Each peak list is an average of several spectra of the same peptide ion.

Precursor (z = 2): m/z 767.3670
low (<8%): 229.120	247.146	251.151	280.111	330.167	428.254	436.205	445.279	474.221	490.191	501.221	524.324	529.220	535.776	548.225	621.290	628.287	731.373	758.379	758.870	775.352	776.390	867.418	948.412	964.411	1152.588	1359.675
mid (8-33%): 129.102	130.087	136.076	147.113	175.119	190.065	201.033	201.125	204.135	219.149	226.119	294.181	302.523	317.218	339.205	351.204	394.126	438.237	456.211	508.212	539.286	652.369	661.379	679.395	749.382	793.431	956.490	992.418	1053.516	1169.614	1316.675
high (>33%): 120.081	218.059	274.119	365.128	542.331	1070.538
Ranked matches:
* GC[Carbamidomethyl]FVNYNHPQLGK (0.99)
Modified residues: carbamidomethylation on C2
Formula: C68H100N20O19S
Protein: Anaerobic glycerol-3-phosphate dehydrogenase subunit C (glpC, P0A996)
Protein positions: 168-180
Order not shown by the fragments: G1-C2
Peak annotations:
ion	m/z
imm(F)	120.081
y1-H2O	129.102
y1-NH3	130.087
imm(Y)	136.076
y1	147.113
a2	190.065
y2	204.135
b2	218.059
internal FV-CO	219.149
internal PQ	226.119
internal FV	247.146
y3	317.218
internal PQL	339.205
b3	365.128
y4-NH3	428.254
y4	445.279
internal NYNH	529.220
y9²⁺	535.776
y5	542.331
y6	679.395
y7	793.431
y8	956.490
y9-NH3	1053.516
y9	1070.538
y10-NH3	1152.588
y10	1169.614
y11	1316.675

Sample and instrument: Biological source: Escherichia coli. The fragments were produced by HCD.